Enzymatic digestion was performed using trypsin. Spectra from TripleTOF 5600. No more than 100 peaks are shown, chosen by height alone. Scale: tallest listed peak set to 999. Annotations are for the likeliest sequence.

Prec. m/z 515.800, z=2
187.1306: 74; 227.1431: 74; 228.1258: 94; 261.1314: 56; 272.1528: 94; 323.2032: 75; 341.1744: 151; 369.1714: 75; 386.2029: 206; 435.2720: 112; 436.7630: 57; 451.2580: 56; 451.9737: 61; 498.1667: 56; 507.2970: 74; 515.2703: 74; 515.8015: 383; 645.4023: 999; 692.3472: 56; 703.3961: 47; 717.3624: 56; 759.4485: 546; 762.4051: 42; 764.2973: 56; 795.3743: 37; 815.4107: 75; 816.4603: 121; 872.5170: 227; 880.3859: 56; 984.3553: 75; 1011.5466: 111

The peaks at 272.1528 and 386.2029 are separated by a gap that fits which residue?
Taking the difference yields 114.0501, in agreement with asparagine (N), residue mass 114.0429.

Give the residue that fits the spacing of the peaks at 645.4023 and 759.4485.
The match is asparagine (N): gap 114.0462, residue mass 114.0429.

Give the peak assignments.
- y3, 435.2720
- y5, 645.4023
- y5^2, 323.2032
- y6, 759.4485
- y7, 872.5170
- y7^2, 436.7630
- b3, 272.1528
- b4, 386.2029
- b4-NH3, 369.1714
- prec-NH3^2, 507.2970
- prec^2, 515.8015

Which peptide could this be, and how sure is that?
{"SALNPILFR": 0.98}

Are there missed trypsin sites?
Count: 0.

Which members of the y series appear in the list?
y3, y5, y6 and y7.